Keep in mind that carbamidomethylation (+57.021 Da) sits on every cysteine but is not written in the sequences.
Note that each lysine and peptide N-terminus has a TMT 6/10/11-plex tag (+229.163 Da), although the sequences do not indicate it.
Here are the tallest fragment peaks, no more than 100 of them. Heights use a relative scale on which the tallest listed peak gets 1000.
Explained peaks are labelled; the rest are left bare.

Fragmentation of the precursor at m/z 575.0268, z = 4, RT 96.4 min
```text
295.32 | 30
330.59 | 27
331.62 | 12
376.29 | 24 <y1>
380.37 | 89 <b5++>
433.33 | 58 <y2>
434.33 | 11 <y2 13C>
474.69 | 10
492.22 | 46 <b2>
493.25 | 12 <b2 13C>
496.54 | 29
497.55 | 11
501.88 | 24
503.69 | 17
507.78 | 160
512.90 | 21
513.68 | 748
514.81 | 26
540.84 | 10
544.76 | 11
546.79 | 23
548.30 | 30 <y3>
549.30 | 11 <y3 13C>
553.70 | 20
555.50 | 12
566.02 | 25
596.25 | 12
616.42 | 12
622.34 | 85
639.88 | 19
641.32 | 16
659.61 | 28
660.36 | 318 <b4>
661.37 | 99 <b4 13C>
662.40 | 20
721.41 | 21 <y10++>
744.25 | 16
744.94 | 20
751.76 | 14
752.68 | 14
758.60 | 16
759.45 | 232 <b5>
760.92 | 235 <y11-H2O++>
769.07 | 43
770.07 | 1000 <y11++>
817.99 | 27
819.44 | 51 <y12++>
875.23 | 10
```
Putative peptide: DFPAVPYSGWDFNDGK, carrying an aluminium ion in place of three protons (+23.958 Da) at an undetermined site
ID confidence: 90%
Other candidates: none close
Observed mass: 2296.078 Da

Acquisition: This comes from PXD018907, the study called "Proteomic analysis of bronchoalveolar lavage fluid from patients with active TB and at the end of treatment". The biological material was derived from Homo sapiens. Sample conditions: material: bronchoalveolar lavage fluid supernatant; mixed groups: active TB pretreatment and end of treatment in one TMT set; extract: albumin and IgG depleted, C18 StageTip fractionated peptides; fraction: fraction 6. Proteins were cut into peptides with trypsin. Instrument: Orbitrap Fusion Lumos (fragmentation by CID). Fragment m/z values are accurate only to about 0.5.